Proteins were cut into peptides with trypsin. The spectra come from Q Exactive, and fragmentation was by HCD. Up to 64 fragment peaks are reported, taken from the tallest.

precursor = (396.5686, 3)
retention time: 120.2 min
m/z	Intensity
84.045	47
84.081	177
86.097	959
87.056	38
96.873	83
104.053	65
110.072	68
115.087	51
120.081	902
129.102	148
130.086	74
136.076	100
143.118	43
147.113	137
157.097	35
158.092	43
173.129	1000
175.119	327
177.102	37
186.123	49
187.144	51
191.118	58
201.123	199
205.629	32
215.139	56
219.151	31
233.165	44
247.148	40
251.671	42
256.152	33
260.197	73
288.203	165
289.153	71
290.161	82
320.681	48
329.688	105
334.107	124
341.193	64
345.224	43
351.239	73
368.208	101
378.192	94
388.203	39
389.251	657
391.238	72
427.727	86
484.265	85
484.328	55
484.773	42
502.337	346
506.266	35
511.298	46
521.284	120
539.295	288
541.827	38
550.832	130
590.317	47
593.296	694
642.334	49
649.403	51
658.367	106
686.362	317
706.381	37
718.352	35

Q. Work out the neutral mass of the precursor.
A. Taking the proton mass 1.00728 off the m/z and then multiplying by 3 gives 1186.684 Da.

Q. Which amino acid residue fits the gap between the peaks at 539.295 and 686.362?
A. Peak-to-peak difference 147.067; matches phenylalanine (F), residue mass 147.068.

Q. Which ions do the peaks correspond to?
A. {"y_1 +R": 175.119, "y_2 +L": 288.203, "y_3 +T": 389.251, "y_4 +L": 502.337, "y_4++": 251.671, "y_5 +F": 649.403, "y_9++": 550.832, "b_3 +SPR": 341.193, "b_5 +PT": 539.295, "b_6 +F": 686.362, "y_1-NH3": 158.092, "y_3-H2O++": 186.123, "y_4-H2O": 484.328, "y_9-H2O++": 541.827, "b_5-H2O": 521.284, "a_2": 157.097, "a_5": 511.298, "a_6": 658.367, "internal LT-CO": 187.144, "internal LT": 215.139, "immonium L/I": 86.097, "immonium F": 120.081}

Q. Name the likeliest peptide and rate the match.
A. SPRPTFLTLR
Confidence in the match: 99%
Close rivals: -

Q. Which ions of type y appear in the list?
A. y1, y2, y3, y4, y5 and y9.